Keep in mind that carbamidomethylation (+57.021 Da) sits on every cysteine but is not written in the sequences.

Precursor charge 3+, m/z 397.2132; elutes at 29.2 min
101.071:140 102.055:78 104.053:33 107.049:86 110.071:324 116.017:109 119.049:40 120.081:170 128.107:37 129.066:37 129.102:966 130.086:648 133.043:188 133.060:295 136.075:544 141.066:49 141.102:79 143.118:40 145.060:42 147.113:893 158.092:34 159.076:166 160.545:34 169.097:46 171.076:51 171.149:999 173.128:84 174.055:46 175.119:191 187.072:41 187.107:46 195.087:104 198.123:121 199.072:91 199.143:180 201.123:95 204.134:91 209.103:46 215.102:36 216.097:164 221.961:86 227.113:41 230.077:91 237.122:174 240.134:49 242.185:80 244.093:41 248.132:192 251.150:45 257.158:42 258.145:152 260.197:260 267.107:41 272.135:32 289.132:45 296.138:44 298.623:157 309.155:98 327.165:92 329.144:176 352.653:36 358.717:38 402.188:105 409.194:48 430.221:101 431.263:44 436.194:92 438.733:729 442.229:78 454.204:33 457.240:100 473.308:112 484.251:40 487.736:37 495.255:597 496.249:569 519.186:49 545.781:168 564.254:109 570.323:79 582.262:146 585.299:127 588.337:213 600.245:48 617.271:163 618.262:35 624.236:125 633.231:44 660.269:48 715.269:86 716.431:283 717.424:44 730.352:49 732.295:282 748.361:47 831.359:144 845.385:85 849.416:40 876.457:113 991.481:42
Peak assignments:
147.113: y1
260.197: y2
473.308: y4
588.337: y5
716.431: y6
358.717: y6 2+
876.457: y7
438.733: y7 2+
991.481: y8
496.249: y8 2+
545.781: y9 2+
199.143: b2
831.359: b7
129.102: y1-H2O
130.086: y1-NH3
242.185: y2-H2O
570.323: y5-H2O
430.221: y7-NH3 2+
487.736: y8-NH3 2+
171.149: a2
329.144: internal DNV
442.229: internal DNVI
457.240: internal KDNV
519.186: internal DCKD
133.043: imm(C(cam))
Peptide call: VVDCKDNVIK (prob. 99%)
Modified residues: only the fixed ones
Theoretical neutral mass: 1188.6173 Da
Intensity explained: 49%
Bond coverage: 9 of 9
Taxon: Homo sapiens
Residues whose order the peaks leave open: none

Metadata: The sample originates from Homo sapiens. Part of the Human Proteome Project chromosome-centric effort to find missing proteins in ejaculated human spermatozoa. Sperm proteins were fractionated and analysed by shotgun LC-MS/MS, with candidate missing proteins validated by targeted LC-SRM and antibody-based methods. Conditions of this sample: material: ejaculated spermatozoa. The proteins underwent trypsin digestion. Precursors were fragmented using HCD.